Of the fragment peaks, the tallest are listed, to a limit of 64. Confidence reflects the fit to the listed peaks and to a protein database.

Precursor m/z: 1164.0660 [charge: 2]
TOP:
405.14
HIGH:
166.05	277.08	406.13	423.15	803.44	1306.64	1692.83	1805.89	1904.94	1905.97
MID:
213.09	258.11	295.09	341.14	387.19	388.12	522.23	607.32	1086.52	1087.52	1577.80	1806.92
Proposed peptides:
#1 LQVEHPVTEC[Carbamidomethyl]ITGLDLVQEM[Oxidation] [highly likely, 90%]
PTMs: carbamidomethylation on C10 and oxidation on M20
Elemental formula: C99H163N25O35S2
Calculated mass: 2326.1185 Da
Precursor error: -0.4 ppm
Intensity explained: 83%
Species: Mus musculus
Measured neutral mass: 2326.117 Da
Specificity: one end was not made by the enzyme
Order not shown by the fragments: L1-H5, P6-V7, T8-I11, T12-L14
Assigned peaks:
166.05	y1
295.09	y2
423.15	y3
522.23	y4
607.32	b5
803.44	b7
1306.64	b11
1577.80	b14
1692.83	b15
1805.89	b16
1904.94	b17
277.08	y2-H2O
405.14	y3-H2O
406.13	y3-NH3
258.11	QE internal
387.19	TGLD internal

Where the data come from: The sample derives from Mus musculus. The protein sample was treated with trypsin for digestion. Mass spectrometer: Q Exactive. Fragmentation method: HCD.